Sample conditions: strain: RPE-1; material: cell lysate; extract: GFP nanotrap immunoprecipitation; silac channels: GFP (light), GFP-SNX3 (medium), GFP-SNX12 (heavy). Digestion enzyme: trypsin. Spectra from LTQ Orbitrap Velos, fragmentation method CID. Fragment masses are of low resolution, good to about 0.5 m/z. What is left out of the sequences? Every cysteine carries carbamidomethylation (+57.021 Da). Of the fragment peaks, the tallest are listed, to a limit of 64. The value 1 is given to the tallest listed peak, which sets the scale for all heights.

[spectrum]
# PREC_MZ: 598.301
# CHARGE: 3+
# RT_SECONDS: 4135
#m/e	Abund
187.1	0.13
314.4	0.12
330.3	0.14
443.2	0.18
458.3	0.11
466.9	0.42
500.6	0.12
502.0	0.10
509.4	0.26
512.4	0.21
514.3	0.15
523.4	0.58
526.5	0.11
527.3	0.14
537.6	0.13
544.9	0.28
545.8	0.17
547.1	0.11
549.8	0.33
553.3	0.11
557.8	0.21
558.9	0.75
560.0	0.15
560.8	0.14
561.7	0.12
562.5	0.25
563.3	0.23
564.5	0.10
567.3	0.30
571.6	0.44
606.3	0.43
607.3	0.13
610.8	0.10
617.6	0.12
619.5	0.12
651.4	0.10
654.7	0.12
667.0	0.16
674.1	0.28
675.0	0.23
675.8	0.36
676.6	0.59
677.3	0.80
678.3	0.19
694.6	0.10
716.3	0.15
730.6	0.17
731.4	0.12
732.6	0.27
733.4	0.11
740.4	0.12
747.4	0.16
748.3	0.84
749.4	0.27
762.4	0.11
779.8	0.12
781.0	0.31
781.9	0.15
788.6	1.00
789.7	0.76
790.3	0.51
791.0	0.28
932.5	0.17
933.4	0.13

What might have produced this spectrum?
K[+8.0142]HEAIETDIAAYEER[+10.0083]
Probability: 99%

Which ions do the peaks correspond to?
y3 (443.2), b8++ (466.9), b9++ (523.4), b10-H2O++ (549.8), b10++ (558.9), y4 (606.3), y4 iso1 (607.3), b12++ (675.8), y5 (677.3), y5 iso1 (678.3), b6 (716.3), b13++ (740.4), y6 (748.3), y6 iso1 (749.4), b8 (932.5), b8 iso1 (933.4)

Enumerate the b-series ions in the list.
b6, b8, b9, b10, b12 and b13.

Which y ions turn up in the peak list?
y3, y4, y5 and y6.

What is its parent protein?
Spectrin beta chain, non-erythrocytic 1 (SPTBN1, Q01082), residues 463 to 477.